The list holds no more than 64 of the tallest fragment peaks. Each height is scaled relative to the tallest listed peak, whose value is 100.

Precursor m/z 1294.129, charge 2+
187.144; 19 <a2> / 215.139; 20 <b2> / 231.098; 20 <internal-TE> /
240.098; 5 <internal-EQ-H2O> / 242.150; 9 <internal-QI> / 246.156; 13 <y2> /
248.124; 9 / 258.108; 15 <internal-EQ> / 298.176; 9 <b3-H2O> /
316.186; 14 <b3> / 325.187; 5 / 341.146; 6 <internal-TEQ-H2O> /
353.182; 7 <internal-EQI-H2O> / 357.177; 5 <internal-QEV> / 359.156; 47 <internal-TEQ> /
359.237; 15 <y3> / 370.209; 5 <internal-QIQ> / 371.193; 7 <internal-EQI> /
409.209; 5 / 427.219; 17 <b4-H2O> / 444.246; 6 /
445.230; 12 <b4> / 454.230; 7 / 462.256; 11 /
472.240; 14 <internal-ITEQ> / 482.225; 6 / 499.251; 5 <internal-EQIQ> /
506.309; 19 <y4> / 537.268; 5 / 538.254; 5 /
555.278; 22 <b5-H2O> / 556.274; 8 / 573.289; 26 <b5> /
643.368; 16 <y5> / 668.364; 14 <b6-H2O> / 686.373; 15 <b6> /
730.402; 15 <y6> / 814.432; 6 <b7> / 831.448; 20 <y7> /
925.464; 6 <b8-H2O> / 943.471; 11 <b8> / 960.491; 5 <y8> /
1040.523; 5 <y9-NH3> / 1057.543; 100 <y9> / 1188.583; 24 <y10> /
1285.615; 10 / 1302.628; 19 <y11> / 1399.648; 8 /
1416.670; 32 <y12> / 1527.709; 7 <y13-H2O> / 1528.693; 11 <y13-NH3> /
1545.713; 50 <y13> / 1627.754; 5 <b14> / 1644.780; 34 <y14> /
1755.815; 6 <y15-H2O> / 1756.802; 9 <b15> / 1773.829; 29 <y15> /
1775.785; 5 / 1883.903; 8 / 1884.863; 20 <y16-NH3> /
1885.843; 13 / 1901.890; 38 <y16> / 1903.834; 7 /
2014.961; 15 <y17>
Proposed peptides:
1. TITEQIQEVENNMPETSHFLAR - near certain
Chemical formula: C110H175N31O39S
Monoisotopic mass: 2586.2384 Da
Explained intensity: 88%
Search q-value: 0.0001
Species: Caenorhabditis elegans
Residues the ladder does not order: T1-I2, A21-R22

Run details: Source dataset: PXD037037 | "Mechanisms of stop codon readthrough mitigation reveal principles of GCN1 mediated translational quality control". The study's record names Caenorhabditis elegans and Homo sapiens. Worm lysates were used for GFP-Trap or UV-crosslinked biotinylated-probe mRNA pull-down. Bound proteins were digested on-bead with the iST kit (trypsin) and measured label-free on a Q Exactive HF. Protein digestion was performed with trypsin. Instrument and fragmentation method: Q Exactive HF, HCD.